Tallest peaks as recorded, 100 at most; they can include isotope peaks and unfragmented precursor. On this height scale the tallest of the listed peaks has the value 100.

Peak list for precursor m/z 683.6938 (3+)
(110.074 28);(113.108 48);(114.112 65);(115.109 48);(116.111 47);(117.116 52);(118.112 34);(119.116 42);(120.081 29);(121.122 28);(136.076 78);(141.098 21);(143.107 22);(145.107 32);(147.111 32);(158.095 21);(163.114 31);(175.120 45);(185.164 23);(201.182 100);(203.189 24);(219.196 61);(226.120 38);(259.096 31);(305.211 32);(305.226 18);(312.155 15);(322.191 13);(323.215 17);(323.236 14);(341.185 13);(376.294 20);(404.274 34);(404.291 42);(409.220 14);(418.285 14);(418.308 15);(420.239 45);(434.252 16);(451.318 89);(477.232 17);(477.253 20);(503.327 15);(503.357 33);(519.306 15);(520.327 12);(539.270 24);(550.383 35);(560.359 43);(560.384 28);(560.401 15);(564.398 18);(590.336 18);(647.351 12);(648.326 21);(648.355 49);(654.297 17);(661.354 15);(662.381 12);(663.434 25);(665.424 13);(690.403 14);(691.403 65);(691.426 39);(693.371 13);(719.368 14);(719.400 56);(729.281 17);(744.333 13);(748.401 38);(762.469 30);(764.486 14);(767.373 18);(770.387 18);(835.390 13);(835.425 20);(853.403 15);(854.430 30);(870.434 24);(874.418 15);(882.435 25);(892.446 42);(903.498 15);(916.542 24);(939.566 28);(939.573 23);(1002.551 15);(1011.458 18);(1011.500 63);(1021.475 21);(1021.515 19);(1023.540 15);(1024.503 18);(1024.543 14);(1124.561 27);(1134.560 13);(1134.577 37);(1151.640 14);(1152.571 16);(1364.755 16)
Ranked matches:
1. [iTRAQ8plex]-DVEAYELYPDVK[iTRAQ8plex] | 99%
Modified residues: an iTRAQ 8-plex tag on the N-terminus and an iTRAQ 8-plex tag on K12
Matched intensity: 34%
Bond coverage: 11 of 11
Neutral mass: 2048.060 Da
Peak annotations:
451.318,y1
550.383,y2
665.424,y3
762.469,y4
420.239,b1
519.306,b2
648.355,b3
719.400,b4
882.435,b5
1011.500,b6
1124.561,b7
312.155,int. PDV
477.232,int. AYEL
136.076,imm. Y
305.211,whole tag
113.108,reporter ion
114.112,reporter ion
115.109,reporter ion
116.111,reporter ion
117.116,reporter ion
118.112,reporter ion
119.116,reporter ion
121.122,reporter ion

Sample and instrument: The sample originates from Arachis hypogaea. Recorded for this sample: run type: fraction series; material: shell; extract: high-pH reversed-phase peptide fraction; itraq channels: mixed treatment conditions. The digestion used trypsin. The peptides were measured on TripleTOF 5600.